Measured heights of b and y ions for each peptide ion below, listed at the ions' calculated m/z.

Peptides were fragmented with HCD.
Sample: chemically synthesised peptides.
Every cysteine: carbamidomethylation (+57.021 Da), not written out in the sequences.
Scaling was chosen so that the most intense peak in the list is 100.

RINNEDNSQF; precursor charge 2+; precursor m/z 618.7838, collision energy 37
<peaks>
1) 166.086 (30) y1
2) 270.192 (13) b2
3) 294.145 (3) y2
4) 314.164 (3) b5++
5) 371.678 (1) b6++
6) 384.235 (22) b3
7) 472.215 (7) b8++
8) 498.278 (32) b4
9) 627.321 (41) b5
10) 742.348 (100) b6
11) 856.391 (54) b7
12) 943.423 (23) b8
13) 1071.481 (10) b9
</peaks>

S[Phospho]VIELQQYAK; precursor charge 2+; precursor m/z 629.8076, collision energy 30
<peaks>
1) 147.113 (14) y1
2) 218.150 (10) y2
3) 267.074 (12) b2
4) 375.711 (2) y6++
5) 380.158 (9) b3
6) 381.213 (11) y3
7) 496.774 (12) y8++
8) 509.201 (2) b4
9) 509.272 (13) y4
10) 637.330 (27) y5
11) 750.414 (63) y6
12) 879.457 (100) y7
13) 992.541 (45) y8
14) 1091.609 (3) y9
</peaks>

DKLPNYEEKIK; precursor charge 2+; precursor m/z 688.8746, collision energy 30
<peaks>
1) 147.113 (2) y1
2) 244.129 (24) b2
3) 260.197 (3) y2
4) 357.213 (30) b3
5) 510.772 (13) y8++
6) 567.314 (6) y9++
7) 631.361 (6) y10++
8) 923.483 (6) y7
9) 1020.536 (100) y8
10) 1133.620 (12) y9
11) 1230.636 (1) b10
</peaks>